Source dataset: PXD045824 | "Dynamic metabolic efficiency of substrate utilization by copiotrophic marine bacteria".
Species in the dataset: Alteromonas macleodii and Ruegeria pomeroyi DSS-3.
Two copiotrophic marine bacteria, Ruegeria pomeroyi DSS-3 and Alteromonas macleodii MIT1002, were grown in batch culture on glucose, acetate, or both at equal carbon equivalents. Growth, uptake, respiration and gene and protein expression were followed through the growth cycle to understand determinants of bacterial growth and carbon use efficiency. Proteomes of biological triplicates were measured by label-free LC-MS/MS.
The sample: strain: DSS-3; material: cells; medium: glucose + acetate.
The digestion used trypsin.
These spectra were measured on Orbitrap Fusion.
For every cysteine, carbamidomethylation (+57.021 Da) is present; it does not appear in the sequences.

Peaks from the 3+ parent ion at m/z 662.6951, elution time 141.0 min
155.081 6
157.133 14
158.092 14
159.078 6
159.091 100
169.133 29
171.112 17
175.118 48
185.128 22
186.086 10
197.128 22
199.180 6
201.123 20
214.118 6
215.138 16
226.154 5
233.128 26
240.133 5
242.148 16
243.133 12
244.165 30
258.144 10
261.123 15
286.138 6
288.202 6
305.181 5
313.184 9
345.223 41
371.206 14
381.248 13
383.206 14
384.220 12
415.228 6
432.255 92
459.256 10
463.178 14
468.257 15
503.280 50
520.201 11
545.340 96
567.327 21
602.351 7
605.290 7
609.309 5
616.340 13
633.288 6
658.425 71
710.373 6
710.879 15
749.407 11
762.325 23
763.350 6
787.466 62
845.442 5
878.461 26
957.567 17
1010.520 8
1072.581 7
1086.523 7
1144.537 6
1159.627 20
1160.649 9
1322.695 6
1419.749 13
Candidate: IAWPVPYSDGLEILSGLR, 0.99
Mods: none | Matched intensity: 74% | Cleavages seen: 16 of 17 | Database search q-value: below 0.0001 | Organism: Ruegeria pomeroyi | Precursor neutral mass: 1985.063 Da
What each peak is: {"a2": 157.13, "y1-NH3": 158.09, "W immonium": 159.09, "PV-CO internal": 169.13, "GL internal": 171.11, "y1": 175.12, "b2": 185.13, "PV internal": 197.13, "LS internal": 201.12, "LE-CO internal": 215.14, "PY-CO internal": 233.13, "LSG-H2O internal": 240.13, "LE internal": 243.13, "LSG internal": 258.14, "PY internal": 261.12, "DGL internal": 286.14, "y2": 288.20, "y3": 345.22, "b3": 371.21, "WPV internal": 383.21, "y4-NH3": 415.23, "y4": 432.26, "PYSD internal": 463.18, "b4": 468.26, "PYSDG internal": 520.20, "y5": 545.34, "b5": 567.33, "PYSDGL internal": 633.29, "y6": 658.43, "y13^2+": 710.37, "y7": 787.47, "y9": 957.57, "y10": 1072.58, "b10": 1086.52, "y11": 1159.63, "y12": 1322.70, "y13": 1419.75}